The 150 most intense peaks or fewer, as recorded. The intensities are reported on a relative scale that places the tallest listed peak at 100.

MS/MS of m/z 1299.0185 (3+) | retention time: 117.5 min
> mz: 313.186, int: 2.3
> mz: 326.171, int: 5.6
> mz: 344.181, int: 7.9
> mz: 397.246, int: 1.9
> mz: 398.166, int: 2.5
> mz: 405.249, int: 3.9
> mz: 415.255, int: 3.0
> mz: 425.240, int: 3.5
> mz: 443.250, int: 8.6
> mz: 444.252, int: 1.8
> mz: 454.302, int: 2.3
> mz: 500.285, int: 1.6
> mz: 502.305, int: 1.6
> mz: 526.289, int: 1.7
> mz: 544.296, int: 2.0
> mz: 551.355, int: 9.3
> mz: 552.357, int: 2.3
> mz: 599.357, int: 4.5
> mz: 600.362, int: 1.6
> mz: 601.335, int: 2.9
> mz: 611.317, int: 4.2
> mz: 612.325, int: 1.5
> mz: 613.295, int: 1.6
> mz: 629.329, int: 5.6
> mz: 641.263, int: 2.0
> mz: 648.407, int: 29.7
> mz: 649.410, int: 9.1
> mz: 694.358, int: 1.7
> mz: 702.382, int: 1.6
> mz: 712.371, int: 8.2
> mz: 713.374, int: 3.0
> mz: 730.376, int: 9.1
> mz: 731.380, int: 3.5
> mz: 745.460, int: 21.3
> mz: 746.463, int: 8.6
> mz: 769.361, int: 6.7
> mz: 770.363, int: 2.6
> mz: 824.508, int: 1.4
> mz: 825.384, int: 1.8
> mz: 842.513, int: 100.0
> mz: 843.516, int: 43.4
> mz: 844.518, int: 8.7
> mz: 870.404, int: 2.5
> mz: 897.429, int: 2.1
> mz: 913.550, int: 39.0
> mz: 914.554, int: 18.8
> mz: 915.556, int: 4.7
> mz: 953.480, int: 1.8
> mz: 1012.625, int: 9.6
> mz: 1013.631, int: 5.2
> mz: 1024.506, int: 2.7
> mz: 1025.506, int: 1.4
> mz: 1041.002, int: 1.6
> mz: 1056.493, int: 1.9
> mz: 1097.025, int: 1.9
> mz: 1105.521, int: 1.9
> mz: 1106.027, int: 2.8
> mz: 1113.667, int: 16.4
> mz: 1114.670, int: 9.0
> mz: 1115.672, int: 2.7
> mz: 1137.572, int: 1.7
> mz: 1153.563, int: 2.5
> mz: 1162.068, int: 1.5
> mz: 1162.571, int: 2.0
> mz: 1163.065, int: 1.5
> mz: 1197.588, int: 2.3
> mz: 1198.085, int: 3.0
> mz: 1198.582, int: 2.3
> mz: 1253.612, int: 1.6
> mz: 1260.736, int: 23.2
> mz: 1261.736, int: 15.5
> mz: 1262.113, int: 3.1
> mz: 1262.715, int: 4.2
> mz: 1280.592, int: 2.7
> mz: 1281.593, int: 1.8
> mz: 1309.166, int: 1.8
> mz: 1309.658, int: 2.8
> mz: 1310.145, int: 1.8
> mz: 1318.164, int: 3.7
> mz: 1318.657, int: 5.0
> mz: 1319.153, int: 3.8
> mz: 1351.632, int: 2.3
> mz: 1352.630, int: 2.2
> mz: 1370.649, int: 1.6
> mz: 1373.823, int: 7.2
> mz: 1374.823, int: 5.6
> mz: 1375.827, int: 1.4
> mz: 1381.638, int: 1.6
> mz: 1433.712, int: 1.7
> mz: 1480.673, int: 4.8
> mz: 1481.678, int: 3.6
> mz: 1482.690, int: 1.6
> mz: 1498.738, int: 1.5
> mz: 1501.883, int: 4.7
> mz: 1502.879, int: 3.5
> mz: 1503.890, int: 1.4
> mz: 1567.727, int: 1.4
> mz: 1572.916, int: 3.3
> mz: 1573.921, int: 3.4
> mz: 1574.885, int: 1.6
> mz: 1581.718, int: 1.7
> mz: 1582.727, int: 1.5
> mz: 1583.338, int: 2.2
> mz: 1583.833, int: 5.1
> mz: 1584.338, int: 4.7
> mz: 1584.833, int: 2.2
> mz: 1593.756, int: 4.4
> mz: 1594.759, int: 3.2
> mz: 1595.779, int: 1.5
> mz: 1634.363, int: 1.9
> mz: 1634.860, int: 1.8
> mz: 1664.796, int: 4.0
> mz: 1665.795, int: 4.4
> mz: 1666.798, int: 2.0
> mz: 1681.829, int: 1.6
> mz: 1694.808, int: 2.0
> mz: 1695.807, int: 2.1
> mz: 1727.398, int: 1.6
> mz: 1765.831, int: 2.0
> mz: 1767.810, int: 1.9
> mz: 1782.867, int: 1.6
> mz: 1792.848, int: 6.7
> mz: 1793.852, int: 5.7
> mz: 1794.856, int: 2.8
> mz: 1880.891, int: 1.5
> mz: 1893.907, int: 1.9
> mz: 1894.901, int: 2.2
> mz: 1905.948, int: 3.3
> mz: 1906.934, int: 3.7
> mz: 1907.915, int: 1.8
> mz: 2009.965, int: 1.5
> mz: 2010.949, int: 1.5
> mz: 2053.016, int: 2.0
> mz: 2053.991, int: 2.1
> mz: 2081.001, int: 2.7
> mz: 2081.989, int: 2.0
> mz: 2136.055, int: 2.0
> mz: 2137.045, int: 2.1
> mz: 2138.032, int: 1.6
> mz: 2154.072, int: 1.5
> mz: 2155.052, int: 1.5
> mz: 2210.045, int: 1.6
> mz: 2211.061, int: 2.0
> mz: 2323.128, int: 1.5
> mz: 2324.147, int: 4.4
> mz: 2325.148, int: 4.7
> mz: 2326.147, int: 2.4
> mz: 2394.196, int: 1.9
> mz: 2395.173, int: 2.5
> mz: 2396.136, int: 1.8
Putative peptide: ETLVWTPGQDGWKPADEVAELAQLFTVAPPPPPLPK (near certain)
Modified residues: none; Molecular formula: C183H276N42O52; Precursor error: +2.4 ppm; Explained intensity: 76%; Bonds covered: 21 of 35; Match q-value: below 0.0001; Protein match: Antifreeze protein, type I (Pden_2948, A1B688); Position in protein: 339-374; Species: Paracoccus denitrificans; Observed mass: 3894.034 Da
Fragment annotation:
m/z 454.302: y4
m/z 551.355: y5
m/z 648.407: y6
m/z 745.460: y7
m/z 842.513: y8
m/z 913.550: y9
m/z 1012.625: y10
m/z 1113.667: y11
m/z 1260.736: y12
m/z 1373.823: y13
m/z 1501.883: y14
m/z 1572.916: y15
m/z 1583.338: y30++
m/z 344.181: b3
m/z 443.250: b4
m/z 629.329: b5
m/z 730.376: b6
m/z 1370.649: b12
m/z 1498.738: b13
m/z 2009.965: b18
m/z 2081.001: b19
m/z 2210.045: b20
m/z 1105.521: b20++
m/z 2323.128: b21
m/z 1162.068: b21++
m/z 1197.588: b22++
m/z 1318.164: b24++
m/z 326.171: b3-H2O
m/z 425.240: b4-H2O
m/z 611.317: b5-H2O
m/z 712.371: b6-H2O
m/z 1153.563: b21-NH3++
m/z 1309.166: b24-H2O++
m/z 1433.712: b26-NH3++
m/z 415.255: a4
m/z 601.335: a5
m/z 702.382: a6
m/z 2053.016: a19
m/z 313.186: int LAQ
m/z 398.166: int PGQD
m/z 405.249: int PPPL
m/z 500.285: int TLVW
m/z 502.305: int PPPPL
m/z 599.357: int PPPPPL
m/z 444.252: b4 isotope
m/z 552.357: y5 isotope
m/z 600.362: int PPPPPL isotope
m/z 612.325: b5-H2O isotope
m/z 649.410: y6 isotope
m/z 713.374: b6-H2O isotope
m/z 731.380: b6 isotope
m/z 746.463: y7 isotope
m/z 843.516: y8 isotope
m/z 844.518: y8 2nd isotope
m/z 914.554: y9 isotope
m/z 915.556: y9 2nd isotope
m/z 1013.631: y10 isotope
m/z 1106.027: b20++ isotope
m/z 1114.670: y11 isotope
m/z 1115.672: y11 2nd isotope
m/z 1162.571: b21++ isotope
m/z 1163.065: b21++ 2nd isotope
m/z 1198.085: b22++ isotope
m/z 1198.582: b22++ 2nd isotope
m/z 1261.736: y12 isotope
m/z 1309.658: b24-H2O++ isotope
m/z 1318.657: b24++ isotope
m/z 1319.153: b24++ 2nd isotope
m/z 1374.823: y13 isotope
m/z 1375.827: y13 2nd isotope
m/z 1502.879: y14 isotope
m/z 1503.890: y14 2nd isotope
m/z 1573.921: y15 isotope
m/z 1583.833: y30++ isotope
m/z 1584.338: y30++ 2nd isotope
m/z 1584.833: y30++ 3rd isotope
m/z 2081.989: b19 isotope
m/z 2211.061: b20 isotope

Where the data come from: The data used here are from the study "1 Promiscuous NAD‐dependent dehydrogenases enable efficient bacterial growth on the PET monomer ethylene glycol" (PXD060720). Species: Paracoccus denitrificans SD1. Experimental condition: material: cells. The digest was prepared with trypsin. MS instrument: Orbitrap Exploris 480 | fragmentation: HCD.